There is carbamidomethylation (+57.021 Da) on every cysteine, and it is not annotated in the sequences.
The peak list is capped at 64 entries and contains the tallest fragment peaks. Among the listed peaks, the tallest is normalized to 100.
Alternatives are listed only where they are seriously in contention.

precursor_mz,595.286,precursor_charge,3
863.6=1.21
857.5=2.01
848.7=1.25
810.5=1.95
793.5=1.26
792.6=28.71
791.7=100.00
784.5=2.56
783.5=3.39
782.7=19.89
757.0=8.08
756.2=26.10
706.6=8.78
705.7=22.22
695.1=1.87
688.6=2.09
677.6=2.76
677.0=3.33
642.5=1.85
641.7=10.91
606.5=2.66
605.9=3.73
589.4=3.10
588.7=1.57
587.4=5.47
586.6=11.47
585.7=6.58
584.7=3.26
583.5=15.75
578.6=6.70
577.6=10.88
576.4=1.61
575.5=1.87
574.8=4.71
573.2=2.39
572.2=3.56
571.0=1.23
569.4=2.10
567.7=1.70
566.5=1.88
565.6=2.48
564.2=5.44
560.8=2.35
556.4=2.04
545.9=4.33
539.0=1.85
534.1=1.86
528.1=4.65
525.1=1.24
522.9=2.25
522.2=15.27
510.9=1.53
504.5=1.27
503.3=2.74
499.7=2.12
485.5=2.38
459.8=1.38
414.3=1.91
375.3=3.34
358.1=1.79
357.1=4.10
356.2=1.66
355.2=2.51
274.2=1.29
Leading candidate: AMATGAAGSSYQGTVFHK, probability 0.99
Modified residues: none | Matched intensity: 50% | Bonds covered: 6 of 17 | Observed mass: 1782.836 Da
Assigned peaks: 357.1 -> b4-H2O, 375.3 -> b4, 503.3 -> b6, 577.6 -> y10^2+ or b13^2+, 605.9 -> y11^2+, 641.7 -> y12^2+, 677.0 -> y13^2+, 705.7 -> y14^2+, 756.2 -> y15^2+, 782.7 -> y16-H2O^2+ or y16-NH3^2+, 791.7 -> y16^2+

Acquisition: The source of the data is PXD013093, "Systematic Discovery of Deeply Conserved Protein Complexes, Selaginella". The sample was obtained from Selaginella moellendorffii. Sample conditions: run type: fraction series; material: green tissue; extract: native protein extract, size exclusion chromatography; fraction: SEC fraction 30. The digestion used trypsin. The mass spectrometer used for acquisition was Orbitrap Fusion Lumos. Fragment masses are of low resolution, good to about 0.5 m/z.